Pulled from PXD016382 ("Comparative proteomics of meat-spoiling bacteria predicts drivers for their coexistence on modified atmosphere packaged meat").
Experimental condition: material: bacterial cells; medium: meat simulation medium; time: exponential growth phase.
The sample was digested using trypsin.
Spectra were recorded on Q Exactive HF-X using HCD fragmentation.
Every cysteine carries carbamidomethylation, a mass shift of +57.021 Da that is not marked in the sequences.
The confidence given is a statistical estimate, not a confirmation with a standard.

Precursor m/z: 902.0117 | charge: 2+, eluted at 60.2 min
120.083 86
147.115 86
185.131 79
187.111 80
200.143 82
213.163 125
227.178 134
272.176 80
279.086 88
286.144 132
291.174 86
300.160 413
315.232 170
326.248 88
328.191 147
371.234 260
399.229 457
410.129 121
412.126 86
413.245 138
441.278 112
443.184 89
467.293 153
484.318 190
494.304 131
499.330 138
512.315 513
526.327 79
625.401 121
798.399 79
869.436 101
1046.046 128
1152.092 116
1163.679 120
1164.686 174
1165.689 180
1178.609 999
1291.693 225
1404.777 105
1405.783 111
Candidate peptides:
- LADVLLPTEDIELAYK (fairly confident)
Modifications: none; Molecular formula: C83H135N17O27; Precursor error: +20.8 ppm; Share of listed intensity explained: 66%; Bonds covered: 7 of 15; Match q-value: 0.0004; Protein: PH domain-containing protein (RAK27_10645, A0AAW9K052); Precursor neutral mass: 1802.009 Da; Residues the ladder does not order: L1-A2, P7-E12, L13-Y15
Marked peaks:
147.115 → y1
185.131 → b2
213.163 → int VL
227.178 → int LL
286.144 → int ADV
300.160 → b3
326.248 → int VLL
328.191 → int DVL
371.234 → a4
399.229 → b4
441.278 → int DVLL
443.184 → int PTED
484.318 → a5
494.304 → y4
512.315 → b5
625.401 → b6
1178.609 → y10
1291.693 → y11
1404.777 → y12
1405.783 → y12 13C